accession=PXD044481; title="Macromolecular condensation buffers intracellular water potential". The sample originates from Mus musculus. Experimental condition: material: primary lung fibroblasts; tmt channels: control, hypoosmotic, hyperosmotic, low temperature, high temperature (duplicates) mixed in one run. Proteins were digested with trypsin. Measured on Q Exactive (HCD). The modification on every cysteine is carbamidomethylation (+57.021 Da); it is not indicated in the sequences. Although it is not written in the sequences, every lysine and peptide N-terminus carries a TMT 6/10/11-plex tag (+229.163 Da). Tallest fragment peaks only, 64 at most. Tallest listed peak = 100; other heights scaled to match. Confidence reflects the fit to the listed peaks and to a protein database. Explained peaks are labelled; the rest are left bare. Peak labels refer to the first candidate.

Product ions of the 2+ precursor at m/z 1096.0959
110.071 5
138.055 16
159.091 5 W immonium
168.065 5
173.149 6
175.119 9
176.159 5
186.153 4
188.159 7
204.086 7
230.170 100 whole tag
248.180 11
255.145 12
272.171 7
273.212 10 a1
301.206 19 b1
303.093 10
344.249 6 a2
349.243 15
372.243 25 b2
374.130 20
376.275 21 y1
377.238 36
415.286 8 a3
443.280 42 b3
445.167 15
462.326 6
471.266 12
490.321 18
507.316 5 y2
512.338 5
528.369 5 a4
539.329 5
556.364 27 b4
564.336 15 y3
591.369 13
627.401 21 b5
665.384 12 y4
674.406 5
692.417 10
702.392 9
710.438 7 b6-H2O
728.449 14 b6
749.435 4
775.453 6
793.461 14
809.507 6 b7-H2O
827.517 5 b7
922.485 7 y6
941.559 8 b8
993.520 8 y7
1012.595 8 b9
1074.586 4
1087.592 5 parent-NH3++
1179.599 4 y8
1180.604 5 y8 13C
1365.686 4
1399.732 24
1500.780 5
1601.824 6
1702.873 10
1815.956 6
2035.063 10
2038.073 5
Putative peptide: AAALATVNAWAEQTGMK, 99%
PTMs: only the fixed ones; Chemical formula: C91[13C]8H161N23[15N]2O28S; Calculated mass: 2190.1873 Da; Mass error: -4.6 ppm; Share of listed intensity explained: 52%; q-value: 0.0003; Protein's organism: Mus musculus; Precursor neutral mass: 2190.177 Da